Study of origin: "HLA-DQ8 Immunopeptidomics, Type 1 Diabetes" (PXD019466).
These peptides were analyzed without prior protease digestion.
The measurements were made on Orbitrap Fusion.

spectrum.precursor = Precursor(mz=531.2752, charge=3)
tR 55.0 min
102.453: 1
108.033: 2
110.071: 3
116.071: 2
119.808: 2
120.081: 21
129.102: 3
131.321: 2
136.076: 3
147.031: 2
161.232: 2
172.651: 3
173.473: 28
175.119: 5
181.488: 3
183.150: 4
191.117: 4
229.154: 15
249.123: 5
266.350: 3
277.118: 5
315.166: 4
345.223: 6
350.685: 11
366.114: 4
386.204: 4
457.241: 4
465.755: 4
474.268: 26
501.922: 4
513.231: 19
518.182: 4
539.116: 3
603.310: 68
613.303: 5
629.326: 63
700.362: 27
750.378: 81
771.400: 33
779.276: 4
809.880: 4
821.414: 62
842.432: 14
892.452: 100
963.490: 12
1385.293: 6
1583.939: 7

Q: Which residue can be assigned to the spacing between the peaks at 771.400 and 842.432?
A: The step is 71.032; alanine (A) has residue mass 71.037 and matches it.

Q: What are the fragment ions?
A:
175.12	y_1
345.22	y_3
474.27	y_4
603.31	y_5
750.38	y_6
821.41	y_7
892.45	y_8
963.49	y_9
315.17	b_3
629.33	b_6
700.36	b_7
350.69	b_7(2+)
771.40	b_8
386.20	b_8(2+)
842.43	b_9
457.24	y_4-NH3
513.23	b_5-NH3
249.12	int(FE-CO)
277.12	int(FE)
120.08	immonium F

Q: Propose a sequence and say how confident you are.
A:
* KDATNVAAAFEEAVR (high)

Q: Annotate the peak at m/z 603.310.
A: For m/z 603.310, the assignment is y_5: the last 5 residues (EEAVR), charge 1+.

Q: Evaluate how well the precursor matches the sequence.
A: Calculated m/z 531.2740 implies an error of +2.3 ppm.

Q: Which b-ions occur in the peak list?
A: b3, b6, b7, b8 and b9.